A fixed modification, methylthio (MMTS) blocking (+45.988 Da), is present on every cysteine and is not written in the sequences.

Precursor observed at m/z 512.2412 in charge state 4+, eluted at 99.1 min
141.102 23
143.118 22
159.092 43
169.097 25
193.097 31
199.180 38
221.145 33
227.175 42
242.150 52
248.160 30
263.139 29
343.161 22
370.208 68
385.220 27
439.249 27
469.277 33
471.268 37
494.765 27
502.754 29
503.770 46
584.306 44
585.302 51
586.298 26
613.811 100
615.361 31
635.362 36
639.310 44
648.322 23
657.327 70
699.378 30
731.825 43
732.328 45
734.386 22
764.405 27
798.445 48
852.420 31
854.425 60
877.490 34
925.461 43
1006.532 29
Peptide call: IQQVDCSGYELEHLHTK
Confidence: very high, 99%
Elemental formula: C87H136N24O29S2
Precursor error: +0.5 ppm
Protein match: Nuclear pore complex protein Nup98-Nup96 (Nup98, Q6PFD9)
Location: 1705-1721
Taxon: Mus musculus
Fragment matches: 242.150: b2 | 248.160: y2 | 343.161: QVD internal | 370.208: b3 | 385.220: y3 | 439.249: y7(2+) | 469.277: b4 | 494.765: y8-18(2+) | 503.770: y8(2+) | 584.306: b5 | 585.302: y9(2+) | 613.811: y10(2+) | 635.362: y5 | 648.322: y11-18(2+) | 657.327: y11(2+) | 731.825: y12(2+) | 732.328: y12(2+) 13C | 764.405: y6 | 877.490: y7 | 1006.532: y8

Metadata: Sample species: Mus musculus. The sample: strain: TSGFP trophoblast stem cell line; material: trophoblast stem cells; genotype: Tbl1x-3xFlag overexpression; treatment: PD0325901; dose: 3 µM; extract: anti-FLAG co-immunoprecipitation of nuclear extract, on-bead digest; method: Orbitrap Fusion Lumos. Peptides were produced with trypsin as the protease. Tandem mass spectra were obtained by HCD.